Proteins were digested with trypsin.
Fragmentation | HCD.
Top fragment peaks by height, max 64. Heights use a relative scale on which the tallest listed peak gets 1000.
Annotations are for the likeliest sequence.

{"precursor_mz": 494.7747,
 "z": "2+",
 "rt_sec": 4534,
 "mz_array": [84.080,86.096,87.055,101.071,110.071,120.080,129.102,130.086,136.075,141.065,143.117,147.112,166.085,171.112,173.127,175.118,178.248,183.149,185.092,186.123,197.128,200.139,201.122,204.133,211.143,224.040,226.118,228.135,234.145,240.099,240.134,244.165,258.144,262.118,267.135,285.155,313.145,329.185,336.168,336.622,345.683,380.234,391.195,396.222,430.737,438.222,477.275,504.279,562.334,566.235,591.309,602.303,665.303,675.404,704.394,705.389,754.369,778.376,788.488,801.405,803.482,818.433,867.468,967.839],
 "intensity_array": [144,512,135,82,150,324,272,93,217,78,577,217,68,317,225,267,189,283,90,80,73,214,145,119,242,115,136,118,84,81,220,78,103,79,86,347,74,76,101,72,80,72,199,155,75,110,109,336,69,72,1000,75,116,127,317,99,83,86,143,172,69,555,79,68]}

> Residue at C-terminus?
Arginine (R).

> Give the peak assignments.
y1 = 175.118; y3 = 391.195; y4 = 504.279; y5 = 591.309; y6 = 704.394; y7 = 818.433; b2 = 171.112; b3 = 285.155; y7-NH3 = 801.405; b4-H2O = 380.234; a2 = 143.117; LS-CO internal = 173.127; LN-CO internal = 200.139; LS internal = 201.122; LN internal = 228.135; L/I immonium = 86.096; N immonium = 87.055

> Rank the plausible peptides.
{"GLNLSISER": "99%"}

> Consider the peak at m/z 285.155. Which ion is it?
The peak at m/z 285.155 is the ion b3, which here means the first 3 residues (GLN), charge 1+.

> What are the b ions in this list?
b2 and b3.